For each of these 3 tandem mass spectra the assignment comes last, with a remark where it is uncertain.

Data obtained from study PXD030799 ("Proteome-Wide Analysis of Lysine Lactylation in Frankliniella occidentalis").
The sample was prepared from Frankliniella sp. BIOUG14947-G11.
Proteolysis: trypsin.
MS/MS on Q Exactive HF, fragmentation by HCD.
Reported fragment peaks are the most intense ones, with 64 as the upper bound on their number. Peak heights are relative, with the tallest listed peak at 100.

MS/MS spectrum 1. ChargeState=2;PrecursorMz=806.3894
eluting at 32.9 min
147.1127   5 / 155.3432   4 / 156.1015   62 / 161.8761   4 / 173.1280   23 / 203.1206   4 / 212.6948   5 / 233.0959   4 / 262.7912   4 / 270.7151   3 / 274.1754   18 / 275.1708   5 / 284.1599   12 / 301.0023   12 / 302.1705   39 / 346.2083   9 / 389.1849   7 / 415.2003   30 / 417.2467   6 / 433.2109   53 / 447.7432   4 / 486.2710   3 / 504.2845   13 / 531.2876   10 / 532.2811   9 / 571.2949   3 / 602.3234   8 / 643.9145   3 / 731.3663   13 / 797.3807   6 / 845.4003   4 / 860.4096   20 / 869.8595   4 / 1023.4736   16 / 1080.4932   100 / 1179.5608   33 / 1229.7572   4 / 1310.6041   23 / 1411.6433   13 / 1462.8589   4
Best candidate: K(+72.02)TMVGYEEANAAGAK, 90%
Elemental formula: C68H110N18O25S; Theoretical neutral mass: 1610.7610 Da; Precursor error: +2.0 ppm
What each peak is: 147.1127 (y1), 275.1708 (y3), 346.2083 (y4), 417.2467 (y5), 531.2876 (y6), 602.3234 (y7), 731.3663 (y8), 860.4096 (y9), 1023.4736 (y10), 1080.4932 (y11), 1179.5608 (y12), 1310.6041 (y13), 1411.6433 (y14), 302.1705 (b2), 433.2109 (b3), 532.2811 (b4), 284.1599 (b2-H2O), 415.2003 (b3-H2O), 571.2949 (b5-H2O), 173.1280 (a1), 274.1754 (a2), 504.2845 (a4), 797.3807 (prec-H2O++), 233.0959 (int(TM)), 389.1849 (int(TMVG))

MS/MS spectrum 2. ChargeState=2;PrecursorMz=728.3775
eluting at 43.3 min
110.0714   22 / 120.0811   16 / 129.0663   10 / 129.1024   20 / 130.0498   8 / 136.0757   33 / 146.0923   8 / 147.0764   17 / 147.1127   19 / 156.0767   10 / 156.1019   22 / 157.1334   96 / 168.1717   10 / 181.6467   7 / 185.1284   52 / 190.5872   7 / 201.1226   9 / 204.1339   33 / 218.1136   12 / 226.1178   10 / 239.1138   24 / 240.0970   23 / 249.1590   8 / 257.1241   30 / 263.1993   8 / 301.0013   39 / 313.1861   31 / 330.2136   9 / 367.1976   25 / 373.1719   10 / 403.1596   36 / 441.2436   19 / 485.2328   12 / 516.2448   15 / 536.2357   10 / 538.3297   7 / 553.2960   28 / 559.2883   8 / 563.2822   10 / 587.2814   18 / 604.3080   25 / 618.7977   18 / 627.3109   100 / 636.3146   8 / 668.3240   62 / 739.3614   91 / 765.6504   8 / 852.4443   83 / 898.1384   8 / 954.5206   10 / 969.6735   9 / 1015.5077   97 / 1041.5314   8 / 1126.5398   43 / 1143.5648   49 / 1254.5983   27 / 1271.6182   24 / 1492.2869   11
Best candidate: AIQQYLADK(+58.01)YGK, 75%
What each peak is: 147.1127 (y1), 204.1339 (y2), 367.1976 (y3), 553.2960 (y4), 668.3240 (y5), 739.3614 (y6), 852.4443 (y7), 1015.5077 (y8), 1143.5648 (y9), 1271.6182 (y10), 636.3146 (y10++), 185.1284 (b2), 313.1861 (b3), 441.2436 (b4), 604.3080 (b5), 129.1024 (y1-H2O), 1126.5398 (y9-NH3), 563.2822 (y9-H2O++), 1254.5983 (y10-NH3), 627.3109 (y10-H2O++), 587.2814 (b5-NH3), 157.1334 (a2), 257.1241 (int(QQ)), 373.1719 (int(ADK(+58.01))), 536.2357 (int(ADK(+58.01)Y)), 136.0757 (immonium Y)

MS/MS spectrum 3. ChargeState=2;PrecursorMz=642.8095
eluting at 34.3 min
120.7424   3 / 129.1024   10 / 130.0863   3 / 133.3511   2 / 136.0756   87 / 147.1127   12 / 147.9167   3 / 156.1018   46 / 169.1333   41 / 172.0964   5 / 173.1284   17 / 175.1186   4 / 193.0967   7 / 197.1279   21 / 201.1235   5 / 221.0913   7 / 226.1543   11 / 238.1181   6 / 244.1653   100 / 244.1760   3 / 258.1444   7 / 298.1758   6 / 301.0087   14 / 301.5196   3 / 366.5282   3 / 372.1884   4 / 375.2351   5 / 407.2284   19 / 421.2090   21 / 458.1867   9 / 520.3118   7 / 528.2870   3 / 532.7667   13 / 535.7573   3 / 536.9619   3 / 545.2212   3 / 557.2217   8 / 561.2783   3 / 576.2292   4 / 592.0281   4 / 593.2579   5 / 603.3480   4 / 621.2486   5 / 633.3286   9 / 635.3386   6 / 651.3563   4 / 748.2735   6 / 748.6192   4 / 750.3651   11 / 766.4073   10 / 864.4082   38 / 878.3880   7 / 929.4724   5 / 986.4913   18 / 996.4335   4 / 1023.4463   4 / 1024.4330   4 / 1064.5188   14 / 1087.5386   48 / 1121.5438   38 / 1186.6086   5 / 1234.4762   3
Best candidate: YGK(+72.02)NDDLYPK, 90%
Elemental formula: C58H85N13O20; Theoretical neutral mass: 1283.6034 Da; Precursor error: +0.8 ppm
What each peak is: 147.1127 (y1), 244.1653 (y2), 407.2284 (y3), 520.3118 (y4), 635.3386 (y5), 750.3651 (y6), 864.4082 (y7), 1064.5188 (y8), 532.7667 (y8++), 1121.5438 (y9), 561.2783 (y9++), 221.0913 (b2), 421.2090 (b3), 878.3880 (b7), 129.1024 (y1-H2O), 130.0863 (y1-NH3), 226.1543 (y2-H2O), 748.2735 (b6-NH3), 1023.4463 (b8-H2O), 1024.4330 (b8-NH3), 193.0967 (a2), 258.1444 (int(GK(+72.02))), 372.1884 (int(GK(+72.02)N)), 458.1867 (int(NDDL)), 545.2212 (int(K(+72.02)NDD)), 136.0756 (immonium Y)